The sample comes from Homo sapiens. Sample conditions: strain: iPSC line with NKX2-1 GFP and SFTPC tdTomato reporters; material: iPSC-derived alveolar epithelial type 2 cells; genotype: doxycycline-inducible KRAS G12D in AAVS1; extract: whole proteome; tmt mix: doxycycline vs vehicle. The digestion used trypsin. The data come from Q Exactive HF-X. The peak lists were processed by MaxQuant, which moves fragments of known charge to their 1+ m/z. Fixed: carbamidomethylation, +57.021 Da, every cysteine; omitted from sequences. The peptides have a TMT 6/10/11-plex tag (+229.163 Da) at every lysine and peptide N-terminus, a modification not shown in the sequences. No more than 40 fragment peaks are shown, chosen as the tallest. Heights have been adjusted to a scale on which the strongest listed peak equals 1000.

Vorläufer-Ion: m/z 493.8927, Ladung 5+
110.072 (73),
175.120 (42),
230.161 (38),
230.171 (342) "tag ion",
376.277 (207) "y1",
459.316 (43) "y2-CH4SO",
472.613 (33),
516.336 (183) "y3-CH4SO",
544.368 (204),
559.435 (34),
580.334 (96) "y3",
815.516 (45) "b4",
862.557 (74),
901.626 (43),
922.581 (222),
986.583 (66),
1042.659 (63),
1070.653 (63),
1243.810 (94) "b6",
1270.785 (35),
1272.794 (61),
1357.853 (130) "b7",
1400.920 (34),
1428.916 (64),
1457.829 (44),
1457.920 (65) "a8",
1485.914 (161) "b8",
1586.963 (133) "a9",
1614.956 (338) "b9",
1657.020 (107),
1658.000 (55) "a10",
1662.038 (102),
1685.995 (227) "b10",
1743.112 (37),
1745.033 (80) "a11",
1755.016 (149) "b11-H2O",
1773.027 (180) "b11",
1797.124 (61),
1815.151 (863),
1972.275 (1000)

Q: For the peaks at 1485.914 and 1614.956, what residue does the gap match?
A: The spacing comes out at 129.042. That corresponds to glutamate (E), residue mass 129.043.

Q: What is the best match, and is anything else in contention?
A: NKGGAKNQEASLGM(+15.99)K - confident

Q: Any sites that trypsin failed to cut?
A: The count is 2, after K2 and K6.

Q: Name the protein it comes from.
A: SPATS2-like protein (SPATS2L, Q9NUQ6), residues 483 to 497.

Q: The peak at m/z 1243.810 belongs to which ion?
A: The peak at m/z 1243.810 belongs to b6, i.e. the first 6 residues (NKGGAK), charge 1+.

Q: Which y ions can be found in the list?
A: y1 and y3.